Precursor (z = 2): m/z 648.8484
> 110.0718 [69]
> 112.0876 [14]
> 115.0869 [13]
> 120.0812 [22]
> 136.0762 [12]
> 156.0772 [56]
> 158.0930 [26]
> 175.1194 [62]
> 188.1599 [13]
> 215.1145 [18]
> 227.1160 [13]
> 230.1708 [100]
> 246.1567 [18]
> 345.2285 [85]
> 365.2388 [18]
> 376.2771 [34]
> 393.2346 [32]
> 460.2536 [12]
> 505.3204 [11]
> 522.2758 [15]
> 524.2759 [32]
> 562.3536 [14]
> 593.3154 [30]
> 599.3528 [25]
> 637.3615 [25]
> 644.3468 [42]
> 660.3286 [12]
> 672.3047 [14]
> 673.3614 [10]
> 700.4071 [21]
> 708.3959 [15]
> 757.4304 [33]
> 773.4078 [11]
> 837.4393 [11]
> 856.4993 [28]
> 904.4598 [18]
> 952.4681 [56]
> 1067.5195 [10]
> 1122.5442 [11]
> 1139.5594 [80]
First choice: (+229.16)-YMIAEDLGR
Est. probability: 0.99
Alternatives: -
Mods: a TMT 6/10/11-plex tag on the N-terminus | Molecular formula: C54[13C]4H94N13[15N]O17S | Share of listed intensity explained: 48% | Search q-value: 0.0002 | Protein match: Titin (TTN, Q8WZ42) | Organism: Homo sapiens
What each peak is: 112.0876 [imm(R-NH3)], 136.0762 [imm(Y)], 158.0930 [y1-NH3], 175.1194 [y1], 215.1145 [y2-NH3], 230.1708 [intact tag], 345.2285 [y3], 365.2388 [a1], 393.2346 [b1], 460.2536 [y4], 524.2759 [b2], 637.3615 [b3], 660.3286 [y6], 708.3959 [b4], 837.4393 [b5], 904.4598 [y8], 952.4681 [b6]

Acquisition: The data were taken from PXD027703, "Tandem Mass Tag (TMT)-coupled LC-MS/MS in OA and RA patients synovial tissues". Sample from Homo sapiens. Conditions of this sample: run type: fraction series; material: synovial tissue; mixed groups: rheumatoid arthritis pools and osteoarthritis pools; extract: high pH reversed-phase peptide fraction. Enzyme used for proteolysis: trypsin. The peptide ions were fragmented by HCD; the mass spectrometer was Q Exactive.